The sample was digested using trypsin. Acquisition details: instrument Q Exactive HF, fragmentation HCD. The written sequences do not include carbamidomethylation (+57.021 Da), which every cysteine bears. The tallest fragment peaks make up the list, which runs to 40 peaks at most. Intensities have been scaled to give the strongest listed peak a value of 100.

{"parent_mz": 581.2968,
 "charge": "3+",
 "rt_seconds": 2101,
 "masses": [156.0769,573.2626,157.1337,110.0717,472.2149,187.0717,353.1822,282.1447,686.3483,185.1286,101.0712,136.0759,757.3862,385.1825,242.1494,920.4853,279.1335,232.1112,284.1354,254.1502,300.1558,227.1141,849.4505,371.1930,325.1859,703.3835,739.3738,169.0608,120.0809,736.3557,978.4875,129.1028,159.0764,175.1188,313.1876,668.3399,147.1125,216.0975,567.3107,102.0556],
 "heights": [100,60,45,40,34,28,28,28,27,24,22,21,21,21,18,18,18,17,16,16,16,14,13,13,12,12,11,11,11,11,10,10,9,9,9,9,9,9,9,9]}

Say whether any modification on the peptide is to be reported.
No modifications to list.

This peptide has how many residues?
Its length is 18 residues.

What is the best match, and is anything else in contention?
#1 EGLALTNGTQALTSTGAH [99%]

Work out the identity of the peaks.
156.0769 (y(1)) | 227.1141 (y(2)) | 284.1354 (y(3)) | 385.1825 (y(4)) | 472.2149 (y(5)) | 573.2626 (y(6)) | 686.3483 (y(7)) | 757.3862 (y(8)) | 187.0717 (b(2)) | 300.1558 (b(3)) | 371.1930 (b(4)) | 668.3399 (y(7)-H2O) | 169.0608 (b(2)-H2O) | 282.1447 (b(3)-H2O) | 353.1822 (b(4)-H2O) | 567.3107 (b(6)-H2O) | 102.0556 (a(1)) | 159.0764 (a(2)) | 157.1337 (internal LA-CO) | 185.1286 (internal LA) | 216.0975 (internal TN) | 242.1494 (internal GLA) | 313.1876 (internal QAL) | 101.0712 (immonium Q) | 110.0717 (immonium H)